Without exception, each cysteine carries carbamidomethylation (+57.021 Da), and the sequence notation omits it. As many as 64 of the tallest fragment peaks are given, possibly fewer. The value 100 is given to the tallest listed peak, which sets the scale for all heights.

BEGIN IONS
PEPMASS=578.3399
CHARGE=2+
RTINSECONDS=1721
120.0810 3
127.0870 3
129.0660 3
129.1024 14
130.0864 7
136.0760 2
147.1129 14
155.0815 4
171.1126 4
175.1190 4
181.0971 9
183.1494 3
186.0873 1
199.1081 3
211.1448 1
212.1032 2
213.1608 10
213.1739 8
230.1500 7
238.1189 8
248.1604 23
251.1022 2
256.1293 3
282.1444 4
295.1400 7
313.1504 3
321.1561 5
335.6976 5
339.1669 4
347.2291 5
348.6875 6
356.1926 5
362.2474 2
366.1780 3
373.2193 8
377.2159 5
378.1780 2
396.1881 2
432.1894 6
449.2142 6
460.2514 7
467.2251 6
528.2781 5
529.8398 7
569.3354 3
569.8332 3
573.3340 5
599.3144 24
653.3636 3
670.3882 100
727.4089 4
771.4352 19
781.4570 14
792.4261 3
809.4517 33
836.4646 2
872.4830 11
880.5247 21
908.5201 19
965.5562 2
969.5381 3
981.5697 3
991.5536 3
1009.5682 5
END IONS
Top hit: RLEEAPLVTK (99%)
Modifications: none
Theoretical neutral mass: 1154.6659 Da
Bond coverage: 6 of 9
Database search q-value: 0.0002
Protein match: Tether containing UBX domain for GLUT4 (ASPSCR1, Q9BZE9)
Residues: 365-374
Measured neutral mass: 1154.665 Da
Identified fragments:
| m/z | ion |
|---|---|
| 129.1024 | y1-18 |
| 130.0864 | y1-17 |
| 147.1129 | y1 |
| 230.1500 | y2-18 |
| 248.1604 | y2 |
| 347.2291 | y3 |
| 348.6875 | b6(2+) |
| 528.2781 | b4 |
| 569.3354 | parent-18(2+) |
| 569.8332 | parent-17(2+) |
| 599.3144 | b5 |
| 781.4570 | a7 |
| 792.4261 | b7-17 |
| 809.4517 | b7 |
| 880.5247 | a8 |
| 908.5201 | b8 |
| 981.5697 | y9-18 |
| 991.5536 | b9-18 |
| 1009.5682 | b9 |
Looks chimeric with: AGGPTTPLSPTR (2+, m/z 577.81): b2 129.0660, y1 175.1190, b3 186.0873, y3 373.2193, y4 460.2514, y5 573.3340, y6 670.3882, y7 771.4352, y8 872.4830, y9 969.5381

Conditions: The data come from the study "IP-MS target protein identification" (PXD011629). Conditions of this sample: material: SDS-PAGE gel band of immunoprecipitate; treatment: immunoprecipitation with monoclonal antibody; extract: antibody pull-down, in-gel digest. Protein digestion was performed with trypsin. Dissociation method: HCD.